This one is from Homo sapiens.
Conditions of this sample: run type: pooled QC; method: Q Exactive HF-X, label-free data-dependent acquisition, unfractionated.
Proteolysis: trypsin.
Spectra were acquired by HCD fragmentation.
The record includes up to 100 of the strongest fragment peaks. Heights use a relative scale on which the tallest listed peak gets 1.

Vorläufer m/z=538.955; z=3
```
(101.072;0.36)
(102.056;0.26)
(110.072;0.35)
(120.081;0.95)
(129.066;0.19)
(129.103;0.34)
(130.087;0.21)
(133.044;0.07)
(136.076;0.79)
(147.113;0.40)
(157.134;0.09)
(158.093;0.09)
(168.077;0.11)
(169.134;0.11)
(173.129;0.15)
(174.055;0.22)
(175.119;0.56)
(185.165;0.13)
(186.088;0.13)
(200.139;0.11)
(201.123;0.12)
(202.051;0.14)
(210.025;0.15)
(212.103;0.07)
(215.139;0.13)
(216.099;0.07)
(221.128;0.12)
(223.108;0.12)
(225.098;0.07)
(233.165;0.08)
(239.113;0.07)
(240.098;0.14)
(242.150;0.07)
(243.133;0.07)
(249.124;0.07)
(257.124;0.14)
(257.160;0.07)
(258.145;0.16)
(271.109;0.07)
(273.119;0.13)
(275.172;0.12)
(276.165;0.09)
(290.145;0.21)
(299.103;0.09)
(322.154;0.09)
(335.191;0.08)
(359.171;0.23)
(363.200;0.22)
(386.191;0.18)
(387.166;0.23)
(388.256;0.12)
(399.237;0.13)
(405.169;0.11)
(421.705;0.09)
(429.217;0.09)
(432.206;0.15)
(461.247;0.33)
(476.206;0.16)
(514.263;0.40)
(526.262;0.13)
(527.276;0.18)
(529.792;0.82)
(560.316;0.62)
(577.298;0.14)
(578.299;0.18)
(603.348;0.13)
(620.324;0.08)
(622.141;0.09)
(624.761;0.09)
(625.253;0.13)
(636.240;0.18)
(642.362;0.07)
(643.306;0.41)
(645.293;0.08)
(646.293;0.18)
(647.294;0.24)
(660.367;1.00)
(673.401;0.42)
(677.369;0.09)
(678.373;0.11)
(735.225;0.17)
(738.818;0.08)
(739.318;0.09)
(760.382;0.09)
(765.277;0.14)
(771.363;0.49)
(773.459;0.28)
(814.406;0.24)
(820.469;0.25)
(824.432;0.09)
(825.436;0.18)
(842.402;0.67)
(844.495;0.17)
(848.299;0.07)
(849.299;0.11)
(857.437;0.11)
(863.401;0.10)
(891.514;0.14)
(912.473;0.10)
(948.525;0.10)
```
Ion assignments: {"101.07": "immonium Q", "102.06": "immonium E", "129.10": "y1-H2O+", "130.09": "y1-NH3+", "147.11": "y1+", "242.15": "internal ALG", "249.12": "b4-NH3++", "257.16": "y2-H2O+", "258.15": "y2-NH3+", "273.12": "internal GSQ", "275.17": "y2+", "322.15": "b5++", "388.26": "y3+", "399.24": "b3+", "421.71": "b7++", "514.26": "b4+", "603.35": "y5+", "642.36": "y6-H2O+", "643.31": "b5+", "660.37": "y6+", "771.36": "b6+", "773.46": "y7+", "814.41": "a7+", "842.40": "b7+", "844.50": "y8+"}
Peptide call: RIEDEQALGSQLQK (near certain, 99%)
Modifications: none
Formula: C67H115N21O25
Species: Homo sapiens
Precursor neutral mass: 1613.843 Da
Termini: one end was not made by the enzyme
Residues whose order the peaks leave open: R1-E3, S10-Q11